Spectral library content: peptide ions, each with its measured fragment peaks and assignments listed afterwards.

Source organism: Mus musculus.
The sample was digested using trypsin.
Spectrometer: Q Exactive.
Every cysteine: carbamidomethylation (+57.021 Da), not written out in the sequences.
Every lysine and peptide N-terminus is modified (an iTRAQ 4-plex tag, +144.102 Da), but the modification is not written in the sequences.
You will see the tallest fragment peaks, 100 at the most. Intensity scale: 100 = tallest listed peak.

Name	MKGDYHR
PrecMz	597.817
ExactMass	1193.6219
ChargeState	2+
101.071 : 3, 110.071 : 13 [Imm-H], 112.087 : 6 [Imm-R-NH3], 145.109 : 27 [intact tag], 157.108 : 7 [y1-H2O], 158.092 : 11 [y1-NH3], 162.135 : 3, 164.920 : 8, 175.119 : 100 [y1], 243.108 : 4,
245.172 : 6, 258.108 : 4, 273.167 : 12, 287.135 : 3, 291.215 : 3, 295.151 : 5 [y2-NH3], 301.129 : 11, 304.161 : 4, 306.851 : 3, 312.178 : 4 [y2],
331.210 : 5, 353.193 : 5, 358.134 : 4, 360.701 : 9 [b4++], 388.195 : 11, 414.247 : 3, 416.201 : 3, 432.220 : 3, 432.257 : 4, 442.233 : 5 [b5++],
445.253 : 5 [int KGD], 458.213 : 7 [y3-NH3], 460.247 : 4 [y6++], 469.166 : 4, 475.241 : 58 [y3], 482.256 : 5, 496.765 : 16, 502.238 : 7, 509.212 : 4, 510.249 : 8,
510.761 : 4 [b6++], 516.306 : 4, 519.269 : 7, 519.770 : 8, 525.767 : 8, 537.757 : 7, 548.349 : 3 [b2], 563.260 : 6, 567.803 : 11, 569.287 : 5,
576.295 : 8, 579.271 : 7, 588.766 : 25, 588.813 : 6 [prec-H2O++], 589.311 : 7 [prec-NH3++], 602.301 : 3, 605.367 : 4 [b3], 613.271 : 3, 614.276 : 3, 622.396 : 5,
630.296 : 18, 647.287 : 10 [y5], 648.412 : 5, 691.320 : 3, 692.320 : 4, 719.397 : 3, 720.396 : 63 [b4], 739.358 : 4, 761.335 : 4, 762.340 : 9,
789.338 : 6, 790.455 : 3, 805.362 : 16, 806.365 : 35, 848.420 : 6, 855.458 : 7 [a5], 873.378 : 3, 876.418 : 7, 883.459 : 13 [b5], 890.393 : 3,
893.438 : 3, 894.430 : 4, 919.490 : 14 [y6], 920.387 : 7, 921.390 : 33, 990.501 : 8, 991.492 : 5, 992.525 : 9 [a6], 1020.517 : 5 [b6], 1031.436 : 14,
1032.424 : 27, 1033.505 : 7, 1048.443 : 6, 1049.449 : 81, 1050.434 : 26, 1050.527 : 56, 1051.546 : 28, 1052.529 : 8, 1060.419 : 4, 1062.426 : 4
END
Confidence: firm

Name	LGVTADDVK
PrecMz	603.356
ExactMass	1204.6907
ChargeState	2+
110.071 : 3, 120.081 : 6, 145.108 : 59 [intact tag], 145.114 : 6, 149.617 : 2, 149.640 : 3, 158.092 : 5, 163.119 : 3, 175.119 : 30, 200.139 : 4,
216.182 : 8, 228.134 : 3, 228.182 : 7, 230.198 : 13 [a1], 240.134 : 3 [int GVT-H2O], 244.177 : 14, 246.194 : 3, 257.160 : 7, 258.145 : 3 [int GVT], 258.193 : 15 [b1],
259.152 : 6, 273.168 : 7, 274.187 : 61 [y1-NH3], 291.215 : 89 [y1], 301.198 : 3, 315.215 : 14 [b2], 343.246 : 3, 373.220 : 7, 386.289 : 32 [a3], 388.230 : 3,
389.213 : 8, 389.282 : 3, 390.283 : 100 [y2], 400.268 : 4, 401.712 : 4, 402.246 : 3, 403.145 : 4 [int TADD], 406.241 : 6, 414.283 : 32 [b3], 420.258 : 3,
429.258 : 3, 459.221 : 4, 471.305 : 4, 473.284 : 3, 483.305 : 5, 497.320 : 11 [b4-H2O], 501.279 : 6, 501.317 : 3, 505.311 : 29 [y3], 515.332 : 7 [b4],
568.360 : 3 [b5-H2O], 569.326 : 2, 570.302 : 3, 582.376 : 3, 586.371 : 6 [b5], 588.313 : 4, 589.315 : 4, 593.838 : 3, 594.347 : 4 [prec-H2O++], 595.327 : 3,
616.379 : 9, 617.383 : 12, 620.338 : 11 [y4], 635.350 : 7, 691.374 : 16 [y5], 701.396 : 13 [b6], 703.413 : 3, 704.356 : 2, 704.416 : 5, 717.833 : 3,
718.336 : 4, 748.441 : 4, 774.412 : 3 [y6-H2O], 774.879 : 3, 792.423 : 33 [y6], 816.422 : 29 [b7], 831.402 : 3, 831.473 : 3, 831.901 : 6, 832.475 : 6,
862.427 : 13, 891.489 : 5 [y7], 913.478 : 2, 914.486 : 3, 915.492 : 4 [b8], 917.474 : 2, 930.501 : 5 [y8-H2O], 931.489 : 5 [y8-NH3], 934.512 : 6, 946.495 : 2,
947.504 : 8, 948.512 : 32 [y8], 961.496 : 16, 1042.566 : 3, 1043.580 : 4, 1045.548 : 4, 1060.573 : 21, 1061.595 : 50, 1126.520 : 3, 1127.520 : 3
END
Confidence: good

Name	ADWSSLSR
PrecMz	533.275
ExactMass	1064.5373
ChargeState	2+
112.087 : 4 [Imm-R-NH3], 130.061 : 3, 130.065 : 1, 145.108 : 12 [intact tag], 145.114 : 1, 157.108 : 2 [y1-H2O], 158.092 : 11 [y1-NH3], 159.091 : 6 [Imm-W], 173.128 : 2 [int SL-CO], 175.119 : 33 [y1],
188.150 : 14 [a1], 201.124 : 2 [int SL], 202.118 : 2, 203.103 : 1, 216.146 : 12 [b1], 227.114 : 2, 234.157 : 1, 244.140 : 2 [y2-H2O], 245.124 : 15 [y2-NH3], 259.188 : 5,
262.151 : 6 [y2], 270.144 : 3 [int SSL-H2O], 274.118 : 3 [int WS], 288.155 : 1 [int SSL], 302.113 : 3 [int DW], 325.129 : 1, 330.172 : 2, 331.173 : 47 [b2], 337.156 : 1, 343.140 : 4 [int WSS-H2O],
358.208 : 5 [y3-NH3], 361.151 : 1 [int WSS], 373.150 : 2, 375.188 : 1 [int SSLS], 375.235 : 3 [y3], 440.156 : 2, 444.256 : 1 [y4-H2O], 445.240 : 3 [y4-NH3], 457.215 : 3, 458.166 : 3,
460.184 : 1, 462.267 : 9 [y4], 473.262 : 1, 489.258 : 7 [a3], 511.194 : 1, 517.253 : 12 [b3], 518.270 : 3, 524.270 : 11 [prec-H2O++], 529.201 : 2, 531.290 : 3 [y5-H2O],
549.299 : 29 [y5], 571.248 : 1, 576.292 : 2 [a4], 586.273 : 8 [b4-H2O], 604.285 : 8 [b4], 642.288 : 1, 655.296 : 7, 661.307 : 2, 663.321 : 2 [a5], 673.306 : 18 [b5-H2O],
691.318 : 10 [b5], 705.368 : 3, 717.368 : 9 [y6-H2O], 718.360 : 4, 735.378 : 88 [y6], 776.406 : 2 [a6], 786.391 : 5 [b6-H2O], 804.397 : 2 [b6], 832.394 : 4 [y7-H2O], 833.383 : 3 [y7-NH3],
850.405 : 49 [y7], 873.423 : 2 [b7-H2O], 891.430 : 3 [b7], 903.432 : 10, 921.442 : 100, 932.429 : 2
END
Confidence: firm

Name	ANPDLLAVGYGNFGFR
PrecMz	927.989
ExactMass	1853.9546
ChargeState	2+
110.071 : 12, 120.081 : 21 [Imm-F], 136.076 : 17 [Imm-Y], 138.054 : 7, 145.109 : 40 [intact tag], 158.092 : 12 [y1-NH3], 159.091 : 8, 161.404 : 3, 163.119 : 4, 169.097 : 3,
172.071 : 3 [int GN], 175.119 : 42 [y1], 177.102 : 6, 178.211 : 12, 185.092 : 4 [int PD-CO], 185.128 : 5 [int LA], 188.150 : 24 [a1], 193.097 : 5 [int GY-CO], 195.076 : 4, 199.180 : 3 [int LL-CO],
212.102 : 8 [int NP], 213.087 : 24 [int PD], 216.146 : 40 [b1], 221.091 : 7 [int GY], 227.175 : 4 [int LL], 228.134 : 4 [int AVG], 230.113 : 4, 233.127 : 3, 258.193 : 10, 259.150 : 4,
274.186 : 9, 278.112 : 4 [int GYG], 280.165 : 4, 291.215 : 18, 293.077 : 5, 296.040 : 3, 296.537 : 4, 302.194 : 15 [a2], 310.103 : 6, 315.214 : 5,
326.171 : 22 [int PDL], 327.130 : 6 [int NPD], 330.189 : 49 [b2], 331.174 : 5, 335.135 : 6 [int YGN], 342.200 : 4 [int DLL], 357.261 : 7, 359.134 : 7, 362.182 : 10 [y3-NH3], 371.276 : 4,
372.233 : 4, 379.207 : 9 [y3], 384.153 : 4, 393.248 : 4, 404.298 : 5, 427.241 : 9 [b3], 440.214 : 6 [int NPDL], 443.271 : 5, 474.199 : 4, 497.319 : 7,
498.281 : 4, 509.247 : 10 [y4-NH3], 510.292 : 8 [int PDLLA], 515.329 : 5, 526.277 : 10 [y4], 529.647 : 4, 539.224 : 6, 541.270 : 4, 542.269 : 100 [b4], 623.295 : 9 [y5-NH3],
627.357 : 9 [a5], 628.419 : 4, 655.354 : 37 [b5], 669.369 : 3, 680.313 : 4 [y6-NH3], 697.344 : 15 [y6], 768.438 : 21 [b6], 827.959 : 4, 839.474 : 9 [b7], 860.399 : 8 [y7],
900.400 : 10 [y8-NH3], 917.427 : 39 [y8], 999.466 : 5 [y9-NH3], 1016.492 : 29 [y9], 1056.592 : 6, 1070.501 : 4 [y10-NH3], 1087.528 : 56 [y10], 1200.616 : 34 [y11], 1313.700 : 46 [y12], 1352.429 : 3,
1428.727 : 5 [y13], 1451.758 : 7, 1483.878 : 4, 1508.757 : 5 [y14-NH3], 1525.778 : 29 [y14], 1639.818 : 4 [y15], 1640.826 : 8 [y15 13C], 1710.860 : 7, 1769.359 : 4, 1809.993 : 4
END
Confidence: good

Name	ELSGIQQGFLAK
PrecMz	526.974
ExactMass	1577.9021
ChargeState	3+
101.071 : 15 [Imm-Q], 102.055 : 3 [Imm-E], 104.053 : 3, 110.071 : 6, 120.081 : 83 [Imm-F], 129.066 : 8, 130.065 : 4, 136.076 : 64, 145.108 : 20 [intact tag], 158.092 : 5 [int QG-CO],
159.092 : 7, 171.076 : 3, 175.119 : 13, 177.102 : 6 [int GF-CO], 186.087 : 3 [int QG], 191.118 : 5, 205.097 : 4 [int GF], 212.103 : 7, 223.107 : 4, 228.181 : 6,
233.164 : 6, 239.113 : 4, 240.098 : 8, 246.157 : 4 [a1], 246.193 : 3, 257.124 : 3 [int QQ], 259.153 : 7, 263.103 : 5, 274.151 : 11 [b1], 279.133 : 4,
291.215 : 100 [y1], 297.119 : 4, 308.173 : 4, 308.692 : 3, 323.189 : 4, 330.189 : 13, 345.703 : 6, 360.248 : 5, 362.252 : 77 [y2], 366.143 : 3,
386.719 : 5, 387.236 : 9 [b2], 388.231 : 7, 395.240 : 4, 402.245 : 7, 404.300 : 9, 415.278 : 9, 422.255 : 66, 443.274 : 19, 456.258 : 7 [b3-H2O],
459.270 : 5, 470.752 : 3, 474.269 : 8 [b3], 474.334 : 3, 475.336 : 47 [y3], 477.292 : 4, 479.259 : 6, 502.317 : 3, 513.279 : 23 [b4-H2O], 515.294 : 3,
518.341 : 7, 519.274 : 3, 520.256 : 4, 529.283 : 5, 531.290 : 93 [b4], 537.282 : 37, 548.320 : 8, 564.327 : 6, 572.317 : 27, 616.383 : 16 [a5],
619.389 : 3, 622.404 : 16 [y4], 631.359 : 5, 641.338 : 31, 644.374 : 50 [b5], 659.349 : 28, 661.404 : 5, 662.328 : 25, 679.426 : 29 [y5], 684.353 : 14,
716.872 : 5, 720.439 : 6, 722.322 : 8, 727.386 : 5, 755.390 : 4, 761.396 : 8, 772.433 : 20 [b6], 776.405 : 3, 789.468 : 4, 790.459 : 9 [y6-NH3],
794.424 : 5, 804.401 : 13, 807.485 : 6 [y6], 822.410 : 9, 893.447 : 6, 900.492 : 4 [b7], 901.489 : 4 [b7 13C], 907.464 : 11, 940.486 : 5 [b8-NH3], 957.514 : 12 [b8]
END
Confidence: firm